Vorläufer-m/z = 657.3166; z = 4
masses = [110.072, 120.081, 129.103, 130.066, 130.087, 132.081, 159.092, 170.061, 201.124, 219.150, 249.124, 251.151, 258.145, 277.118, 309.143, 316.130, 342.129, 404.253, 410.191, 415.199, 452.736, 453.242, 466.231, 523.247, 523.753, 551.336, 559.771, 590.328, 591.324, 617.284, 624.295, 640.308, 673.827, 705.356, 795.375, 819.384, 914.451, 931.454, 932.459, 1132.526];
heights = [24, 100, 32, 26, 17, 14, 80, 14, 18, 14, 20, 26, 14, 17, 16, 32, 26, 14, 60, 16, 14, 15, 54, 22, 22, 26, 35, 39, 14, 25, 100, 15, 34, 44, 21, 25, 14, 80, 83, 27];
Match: TTHLHNDLWEVFSNPEDWKEK as its M+1 isotope [good, 90%]
PTMs: none
Elemental formula: C119H169N31O37
Explained intensity: 84%
Bond coverage: 12 of 20
Organism: Homo sapiens
Residues the ladder does not order: T1-L4, H5-D7, P15-E16, K19-K21
Interpreted peaks:
- 110.072: immonium H
- 120.081: immonium F
- 129.103: y1-H2O
- 130.066: y2-NH3++
- 130.087: y1-NH3
- 159.092: immonium W
- 251.151: int. HL
- 258.145: y2-H2O
- 316.130: int. WE
- 342.129: int. PED
- 404.253: y3
- 410.191: b7++
- 415.199: int. DLW
- 453.242: b4
- 466.231: y7++
- 523.247: y8++
- 523.753: y8++ isotope
- 559.771: b9++
- 590.328: y4
- 624.295: b10++
- 640.308: y10++
- 673.827: b11++
- 705.356: y5
- 819.384: b7
- 914.451: b8-H2O
- 931.454: y7
- 932.459: b8
- 1132.526: y9

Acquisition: Species of origin: Homo sapiens. The proteins were cleaved with trypsin. Fragmentation type: HCD.